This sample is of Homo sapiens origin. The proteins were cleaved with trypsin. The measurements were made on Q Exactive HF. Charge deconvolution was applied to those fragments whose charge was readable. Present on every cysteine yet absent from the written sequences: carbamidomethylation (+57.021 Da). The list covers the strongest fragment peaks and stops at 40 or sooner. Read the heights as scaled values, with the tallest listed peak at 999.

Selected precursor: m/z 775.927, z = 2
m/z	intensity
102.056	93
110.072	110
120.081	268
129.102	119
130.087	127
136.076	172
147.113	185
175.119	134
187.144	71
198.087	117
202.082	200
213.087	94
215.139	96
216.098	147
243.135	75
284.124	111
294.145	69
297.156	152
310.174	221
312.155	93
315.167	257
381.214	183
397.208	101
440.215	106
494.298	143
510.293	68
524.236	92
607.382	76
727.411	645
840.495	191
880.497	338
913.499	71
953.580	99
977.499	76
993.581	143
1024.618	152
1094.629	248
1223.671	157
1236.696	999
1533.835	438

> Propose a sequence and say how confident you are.
NSLPDALLPNLLDR - 0.99

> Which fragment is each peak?
1236.696 is y11 | 727.411 is y6 | 315.167 is b3 | 202.082 is b2 | 840.495 is y7 | 1024.618 is y9 | 297.156 is b3-H2O | 175.119 is y1 | 284.124 is int. PDA | 397.208 is int. LPDA | 953.580 is y8 | 510.293 is int. PDALL